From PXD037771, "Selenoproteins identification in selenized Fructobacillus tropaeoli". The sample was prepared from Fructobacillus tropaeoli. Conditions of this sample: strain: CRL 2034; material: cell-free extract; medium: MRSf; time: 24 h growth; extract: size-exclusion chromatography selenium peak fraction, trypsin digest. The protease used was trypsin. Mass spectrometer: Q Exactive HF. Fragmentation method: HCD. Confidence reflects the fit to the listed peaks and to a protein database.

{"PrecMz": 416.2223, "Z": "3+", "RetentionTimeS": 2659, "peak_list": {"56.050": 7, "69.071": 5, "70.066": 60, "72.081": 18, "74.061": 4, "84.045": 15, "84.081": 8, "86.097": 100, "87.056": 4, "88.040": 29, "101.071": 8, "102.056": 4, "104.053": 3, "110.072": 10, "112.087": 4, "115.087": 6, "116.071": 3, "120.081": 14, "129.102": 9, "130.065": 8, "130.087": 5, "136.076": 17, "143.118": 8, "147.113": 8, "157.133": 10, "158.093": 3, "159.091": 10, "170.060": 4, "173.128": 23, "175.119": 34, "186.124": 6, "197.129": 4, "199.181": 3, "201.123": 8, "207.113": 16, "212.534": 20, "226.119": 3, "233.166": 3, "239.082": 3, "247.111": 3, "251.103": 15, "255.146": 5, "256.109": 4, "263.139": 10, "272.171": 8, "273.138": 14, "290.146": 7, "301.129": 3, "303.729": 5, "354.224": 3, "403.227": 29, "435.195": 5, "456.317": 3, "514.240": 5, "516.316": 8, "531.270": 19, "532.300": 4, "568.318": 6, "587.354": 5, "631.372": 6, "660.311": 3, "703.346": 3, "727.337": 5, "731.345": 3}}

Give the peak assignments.
175.119 y1 +R, 290.146 y2 +D, 403.227 y3 +I, 516.316 y4 +I, 587.354 y5 +A, 435.195 b3 +DYR, 660.311 b5 +PQ, 731.345 b6 +A, 158.093 y1-NH3, 514.240 b4-H2O, 88.040 a1, 251.103 a2, 226.119 internal PQ, 70.066 Imm-P, 84.045 Imm-Q-NH3, 86.097 Imm-L/I, 101.071 Imm-Q, 112.087 Imm-R-NH3, 136.076 Imm-Y

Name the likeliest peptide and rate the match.
DYRPQAIIDR
Conf.: confident, 99%

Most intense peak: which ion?
It is Imm-L/I at m/z 86.097: the immonium ion of leucine or isoleucine.

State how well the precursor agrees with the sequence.
Theoretical m/z 416.2228; mass error -1.2 ppm.

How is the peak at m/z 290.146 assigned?
mz=290.146; ion=y2; description=the last 2 residues (DR), charge 1+